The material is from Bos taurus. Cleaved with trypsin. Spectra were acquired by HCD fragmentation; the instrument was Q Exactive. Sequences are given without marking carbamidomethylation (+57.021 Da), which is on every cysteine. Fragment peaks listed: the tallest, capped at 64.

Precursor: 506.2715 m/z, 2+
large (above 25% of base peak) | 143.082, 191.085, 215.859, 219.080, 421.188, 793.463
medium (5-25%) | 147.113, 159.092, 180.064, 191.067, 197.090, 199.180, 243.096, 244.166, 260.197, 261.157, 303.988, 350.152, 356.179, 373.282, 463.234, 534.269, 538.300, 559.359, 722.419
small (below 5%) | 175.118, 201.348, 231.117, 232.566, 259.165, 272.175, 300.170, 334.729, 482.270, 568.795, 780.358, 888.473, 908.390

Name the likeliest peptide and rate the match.
  SMAYWILK (confidence 0.99)

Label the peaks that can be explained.
793.463	y_6
191.085	a_2
421.188	internal-AYW
219.080	b_2
159.092	W immonium
534.269	internal-AYWI
722.419	y_5
147.113	y_1
260.197	y_2
559.359	y_4
373.282	y_3
350.152	internal-YW
463.234	internal-YWI
300.170	internal-WI
272.175	internal-WI-CO

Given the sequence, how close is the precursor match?
The m/z should be 506.2702 in theory, so the error is +2.5 ppm.

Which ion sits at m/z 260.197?
The peak at m/z 260.197 belongs to y_2, i.e. the last 2 residues (LK), charge 1+.

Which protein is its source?
Cathepsin W (CTSW, F1MHV4), residues 321 to 328.

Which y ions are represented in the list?
y1, y2, y3, y4, y5 and y6.